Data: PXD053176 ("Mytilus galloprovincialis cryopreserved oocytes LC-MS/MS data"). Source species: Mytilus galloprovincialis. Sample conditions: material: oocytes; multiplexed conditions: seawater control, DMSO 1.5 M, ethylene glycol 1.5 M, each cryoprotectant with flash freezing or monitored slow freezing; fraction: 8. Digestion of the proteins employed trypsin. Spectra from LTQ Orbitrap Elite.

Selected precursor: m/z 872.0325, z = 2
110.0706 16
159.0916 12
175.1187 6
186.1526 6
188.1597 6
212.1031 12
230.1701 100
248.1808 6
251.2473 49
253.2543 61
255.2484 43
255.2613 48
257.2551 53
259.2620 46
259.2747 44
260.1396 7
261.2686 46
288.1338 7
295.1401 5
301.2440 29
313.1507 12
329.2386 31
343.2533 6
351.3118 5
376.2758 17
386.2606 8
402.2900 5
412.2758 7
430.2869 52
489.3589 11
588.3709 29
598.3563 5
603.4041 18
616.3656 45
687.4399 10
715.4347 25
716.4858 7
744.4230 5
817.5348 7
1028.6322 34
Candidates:
1. (+229.16)-VTWVPNTINLK(+229.16), probability 0.99
Mods: a TMT 6/10/11-plex tag on the N-terminus and a TMT 6/10/11-plex tag on K11 | Molecular formula: C76[13C]8H137N17[15N]2O20 | Theoretical neutral mass: 1742.0496 Da | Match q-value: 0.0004
Assignments: 159.0916 is imm(W); 230.1701 is tag ion; 295.1401 is PNT-H2O internal; 301.2440 is a_1; 313.1507 is PNT internal; 329.2386 is b_1; 376.2758 is y_1; 402.2900 is a_2; 412.2758 is b_2-H2O; 430.2869 is b_2; 489.3589 is y_2; 588.3709 is a_3; 598.3563 is b_3-H2O; 603.4041 is y_3; 616.3656 is b_3; 687.4399 is a_4; 715.4347 is b_4; 716.4858 is y_4; 817.5348 is y_5; 1028.6322 is y_7